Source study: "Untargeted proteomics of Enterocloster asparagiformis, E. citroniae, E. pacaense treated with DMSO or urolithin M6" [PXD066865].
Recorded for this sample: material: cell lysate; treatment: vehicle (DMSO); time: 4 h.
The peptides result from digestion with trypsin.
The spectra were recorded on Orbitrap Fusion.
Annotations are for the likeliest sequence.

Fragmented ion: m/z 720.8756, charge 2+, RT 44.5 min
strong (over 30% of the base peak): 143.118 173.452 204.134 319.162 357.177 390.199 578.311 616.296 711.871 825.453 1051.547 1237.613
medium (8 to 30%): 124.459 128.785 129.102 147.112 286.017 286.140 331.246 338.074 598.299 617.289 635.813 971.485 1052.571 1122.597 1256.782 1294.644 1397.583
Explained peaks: 147.112 is y(1) +K, 204.134 is y(2) +G, 319.162 is y(3) +D, 390.199 is y(4) +A, 616.296 is y(6) +PE, 971.485 is y(9) +ARQ, 578.311 is y(11)(2+) +AI, 635.813 is y(12)(2+) +D, 286.140 is b(3) +AVD, 357.177 is b(4) +A, 825.453 is b(8), 1051.547 is b(10) +PE, 1122.597 is b(11) +A, 1237.613 is b(12) +D, 1294.644 is b(13) +G, 129.102 is y(1)-H2O, 143.118 is a(2), 711.871 is precursor-H2O(2+)
Top hit: AVDAIARQPEADGK 0.99
Modified residues: none
Formula: C60H101N19O22
Calculated mass: 1439.7369 Da
Error: -0.1 ppm
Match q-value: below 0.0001
Neutral mass: 1439.737 Da